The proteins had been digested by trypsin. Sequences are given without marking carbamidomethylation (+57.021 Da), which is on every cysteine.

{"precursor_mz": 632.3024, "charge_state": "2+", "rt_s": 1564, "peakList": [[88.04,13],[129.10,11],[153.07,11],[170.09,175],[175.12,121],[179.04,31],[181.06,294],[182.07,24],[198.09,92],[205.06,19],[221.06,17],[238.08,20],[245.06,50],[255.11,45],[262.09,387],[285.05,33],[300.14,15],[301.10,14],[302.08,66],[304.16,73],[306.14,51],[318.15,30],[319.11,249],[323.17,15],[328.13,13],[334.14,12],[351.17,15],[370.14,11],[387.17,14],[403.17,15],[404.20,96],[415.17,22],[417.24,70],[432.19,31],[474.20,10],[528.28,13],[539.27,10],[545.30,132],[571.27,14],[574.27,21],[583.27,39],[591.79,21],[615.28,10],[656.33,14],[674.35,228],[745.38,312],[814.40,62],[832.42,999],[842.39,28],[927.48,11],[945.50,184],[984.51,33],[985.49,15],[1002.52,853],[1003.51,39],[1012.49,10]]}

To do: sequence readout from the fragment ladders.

Precursor record: m/z 632.3024 | charge 2+ | neutral mass 1262.590 Da.

From the C-terminus, the y series, with water plus one proton (19.018) as its origin:
y1 175.12: +156.10 = R
y2 304.16: +129.04 = E
y3 417.24: +113.08 = L/I
y4 545.30: +128.06 = Q
y5 674.35: +129.05 = E
y6 745.38: +71.03 = A
y7 832.42: +87.04 = S
y8 945.50: +113.08 = L/I
y9 1002.52: +57.02 = G
MH+ - last y ion: 261.08 = a gap (could be C(+57.02) + T, or M(+15.99) + N, in either order)

The b ladder begins at 1.007 (a proton) and is read from the N-terminus:
b2 262.09: +261.08 = a gap (could be C(+57.02) + T, or M(+15.99) + N, in either order)
b3 319.11: +57.02 = G
b4 432.19: +113.08 = L/I

Reading, N- to C-terminus: [261.08]GLSAEQLER (unresolved stretches are given as masses). Any L could be I.

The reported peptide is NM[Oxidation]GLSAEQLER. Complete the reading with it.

261.08: NM[Oxidation], 261.078 by calculation
Its calculated mass is 1262.593 Da, and the precursor gives 1262.590.

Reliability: 99%
Fragment assignments: 175.12 -> y1 | 198.09 -> b2-CH4SO | 205.06 -> M[Oxidation]G internal | 245.06 -> b2-NH3 | 255.11 -> b3-CH4SO | 262.09 -> b2 | 301.10 -> b3-H2O | 302.08 -> b3-NH3 | 304.16 -> y2 | 318.15 -> M[Oxidation]GL internal | 319.11 -> b3 | 404.20 -> a4 | 415.17 -> b4-NH3 | 417.24 -> y3 | 432.19 -> b4 | 528.28 -> y4-NH3 | 545.30 -> y4 | 656.33 -> y5-H2O | 674.35 -> y5 | 745.38 -> y6 | 832.42 -> y7 | 927.48 -> y8-H2O | 945.50 -> y8 | 984.51 -> y9-H2O | 985.49 -> y9-NH3 | 1002.52 -> y9